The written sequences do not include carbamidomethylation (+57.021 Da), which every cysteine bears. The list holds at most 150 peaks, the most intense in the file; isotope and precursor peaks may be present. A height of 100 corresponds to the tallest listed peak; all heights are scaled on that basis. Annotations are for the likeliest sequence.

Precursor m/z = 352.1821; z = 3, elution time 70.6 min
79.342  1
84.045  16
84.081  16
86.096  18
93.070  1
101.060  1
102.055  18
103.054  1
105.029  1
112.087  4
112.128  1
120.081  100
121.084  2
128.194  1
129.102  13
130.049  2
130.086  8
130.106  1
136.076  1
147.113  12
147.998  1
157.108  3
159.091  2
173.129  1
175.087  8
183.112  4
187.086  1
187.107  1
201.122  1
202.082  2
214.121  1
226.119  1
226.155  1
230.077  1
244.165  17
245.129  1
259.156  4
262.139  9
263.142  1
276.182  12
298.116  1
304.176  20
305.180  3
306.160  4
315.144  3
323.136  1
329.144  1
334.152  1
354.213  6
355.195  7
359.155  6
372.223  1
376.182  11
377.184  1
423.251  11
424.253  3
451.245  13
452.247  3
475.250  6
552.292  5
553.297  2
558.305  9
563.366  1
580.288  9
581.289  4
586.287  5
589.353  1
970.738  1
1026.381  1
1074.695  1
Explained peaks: 147.113 is y1 | 262.139 is y2 | 376.182 is y3 | 475.250 is y4 | 304.176 is b2 | 451.245 is b3 | 580.288 is b4 | 129.102 is y1-18 | 130.086 is y1-17 | 359.155 is y3-17 | 586.287 is y5-18 | 276.182 is a2 | 423.251 is a3 | 552.292 is a4 | 202.082 is int(ND-28) | 230.077 is int(ND) | 329.144 is int(VND) | 84.045 is Imm-E-18 | 84.081 is Imm-K-17 | 102.055 is Imm-E | 112.087 is Imm-R-17 | 120.081 is Imm-F | 121.084 is Imm-F iso1 | 130.106 is y1-18 iso1 | 263.142 is y2 iso1 | 305.180 is b2 iso1 | 377.184 is y3 iso1 | 424.253 is a3 iso1 | 452.247 is b3 iso1 | 553.297 is a4 iso1 | 581.289 is b4 iso1
Matches:
- RFFEVNDK (99%)
Formula: C48H71N13O14; Calculated mass: 1053.5243 Da; Mass error: +0.1 ppm; Backbone bonds with an ion: 6 of 7; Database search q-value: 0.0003; Organism: Helicobacter pylori; Observed mass: 1053.524 Da

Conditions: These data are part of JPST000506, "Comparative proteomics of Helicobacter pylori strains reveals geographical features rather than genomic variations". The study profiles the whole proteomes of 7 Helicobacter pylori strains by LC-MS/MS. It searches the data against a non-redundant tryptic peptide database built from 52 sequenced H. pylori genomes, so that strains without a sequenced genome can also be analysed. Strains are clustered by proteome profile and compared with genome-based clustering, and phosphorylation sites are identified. Recorded for this sample: organism: Helicobacter pylori. The protein sample was treated with trypsin for digestion.